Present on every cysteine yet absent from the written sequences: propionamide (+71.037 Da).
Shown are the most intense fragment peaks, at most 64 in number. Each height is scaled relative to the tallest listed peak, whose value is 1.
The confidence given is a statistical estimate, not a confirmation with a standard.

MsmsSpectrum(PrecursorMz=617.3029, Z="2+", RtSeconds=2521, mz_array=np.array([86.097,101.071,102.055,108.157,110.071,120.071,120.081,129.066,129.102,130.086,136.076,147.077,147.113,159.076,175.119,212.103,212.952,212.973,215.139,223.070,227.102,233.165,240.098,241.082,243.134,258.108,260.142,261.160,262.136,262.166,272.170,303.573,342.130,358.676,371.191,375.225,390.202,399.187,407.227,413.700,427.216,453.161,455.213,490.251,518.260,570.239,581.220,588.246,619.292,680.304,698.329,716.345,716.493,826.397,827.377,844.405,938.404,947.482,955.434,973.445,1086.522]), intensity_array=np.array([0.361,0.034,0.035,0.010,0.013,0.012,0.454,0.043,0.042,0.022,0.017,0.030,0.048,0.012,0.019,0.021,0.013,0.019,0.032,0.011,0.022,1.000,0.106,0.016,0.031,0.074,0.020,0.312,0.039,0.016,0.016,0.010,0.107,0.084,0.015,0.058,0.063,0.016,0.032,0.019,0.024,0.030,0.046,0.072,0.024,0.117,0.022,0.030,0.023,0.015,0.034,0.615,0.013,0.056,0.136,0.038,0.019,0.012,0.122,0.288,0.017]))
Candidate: FIEQPEDLDK (prob. 0.99)
Formula: C55H84N12O20
Theoretical neutral mass: 1232.5925 Da
Intensity explained: 90%
Bond coverage: 9 of 9
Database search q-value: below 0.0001
Order taken from the database: none
Peaks accounted for:
ion	m/z
immonium L/I	86.097
immonium Q	101.071
immonium E	102.055
immonium F	120.081
y1-H2O	129.102
y1-NH3	130.086
y1	147.113
int. IE-CO	215.139
int. PE	227.102
a2	233.165
int. EQ-H2O	240.098
int. IE	243.134
int. EQ	258.108
b2	261.160
y2	262.136
int. PED	342.130
y6^2	358.676
int. IEQ	371.191
y3	375.225
b3	390.202
y7-H2O^2	413.700
int. PEDL	455.213
y4	490.251
b4	518.260
int. PEDLD	570.239
y5	619.292
y6-H2O	698.329
y6	716.345
y7-H2O	826.397
y7-NH3	827.377
y7	844.405
b8-NH3	955.434
y8	973.445
y9	1086.522

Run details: Sample species: Bos taurus. Digested with trypsin. Mass spectrometer: Q Exactive HF.